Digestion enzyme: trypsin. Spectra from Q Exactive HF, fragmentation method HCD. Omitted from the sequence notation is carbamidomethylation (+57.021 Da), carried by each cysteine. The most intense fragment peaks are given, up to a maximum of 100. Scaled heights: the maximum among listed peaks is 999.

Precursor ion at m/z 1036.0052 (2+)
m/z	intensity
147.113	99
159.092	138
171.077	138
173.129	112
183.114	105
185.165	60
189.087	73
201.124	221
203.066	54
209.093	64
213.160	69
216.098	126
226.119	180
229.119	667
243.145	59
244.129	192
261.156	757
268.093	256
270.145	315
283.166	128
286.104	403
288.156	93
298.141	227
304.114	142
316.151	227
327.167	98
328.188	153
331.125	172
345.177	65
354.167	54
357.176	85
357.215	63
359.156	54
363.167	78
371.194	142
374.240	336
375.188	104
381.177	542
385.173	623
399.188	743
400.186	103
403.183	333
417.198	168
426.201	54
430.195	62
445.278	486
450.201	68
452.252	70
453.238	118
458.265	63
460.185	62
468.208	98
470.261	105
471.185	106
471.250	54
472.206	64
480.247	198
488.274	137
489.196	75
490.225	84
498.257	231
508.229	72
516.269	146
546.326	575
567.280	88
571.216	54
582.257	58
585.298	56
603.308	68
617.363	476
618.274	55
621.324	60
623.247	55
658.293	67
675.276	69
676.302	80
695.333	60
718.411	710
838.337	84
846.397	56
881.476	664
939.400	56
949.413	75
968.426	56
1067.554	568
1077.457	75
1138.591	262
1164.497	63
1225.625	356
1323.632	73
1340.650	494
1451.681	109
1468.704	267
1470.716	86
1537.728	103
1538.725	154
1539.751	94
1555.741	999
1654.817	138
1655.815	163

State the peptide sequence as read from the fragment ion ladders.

The precursor at m/z 1036.0052, charge 2+, has a neutral mass of 2069.996 Da.

y ions: C-terminus first, starting mass water plus a proton (19.018):
y1 147.113: +128.095 = K
y2 261.156: +114.043 = N
y3 374.240: +113.084 = L/I
y4 445.278: +71.038 = A
y5 546.326: +101.048 = T
y6 617.363: +71.037 = A
y7 718.411: +101.048 = T
y8 881.476: +163.065 = Y
y9 1067.554: +186.078 = W
y10 1138.591: +71.037 = A
y11 1225.625: +87.034 = S
y12 1340.650: +115.025 = D
y13 1468.704: +128.054 = Q
y14 1555.741: +87.037 = S
y15 1654.817: +99.076 = V
End of the y ladder to MH+: 416.19 = an unread stretch

The b ions, taken from the N-terminus, build up from a proton (1.007):
b2 229.119: +228.112 = tentatively D + L/I, or E + V, or M + P, order unknown
b3 316.151: +87.032 = S
b4 417.198: +101.047 = T
b5 516.269: +99.071 = V

From these steps alone: {228.112}STVSQDSAWYTATALNK. Read L as L or I.

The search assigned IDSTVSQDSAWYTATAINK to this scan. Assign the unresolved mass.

228.112 Da is ID, whose residues add up to 228.111.
Calculated mass 2069.991 Da; observed 2069.996 Da.

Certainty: almost certain
Peaks accounted for:
ion	m/z
y14	1555.74
y2	261.16
b4-H2O	399.19
y7	718.41
b2	229.12
y8	881.48
y5	546.33
y9	1067.55
y12	1340.65
y4	445.28
y6	617.36
internal DST-H2O	286.10
y11	1225.63
y3	374.24
internal DSTV	403.18
y13	1468.70
y10	1138.59
b5-H2O	498.26
b3-H2O	298.14
b3	316.15
a2	201.12
y2-NH3	244.13
internal SQD	331.13
b4	417.20
y15 M+1	1655.82
y14-NH3	1538.73
b5	516.27
internal DST	304.11
internal ST-H2O	171.08
imm. W	159.09
y15	1654.82
a5	488.27
internal SQ	216.10
y13-NH3	1451.68
internal STVS	375.19
y14-H2O	1537.73
y1	147.11
a3	288.16
y12-NH3	1323.63
internal ST	189.09
internal TATA	345.18
y3-NH3	357.22
internal DSAW	460.19
internal VSQD	430.20
y2-H2O	243.15
internal DS	203.07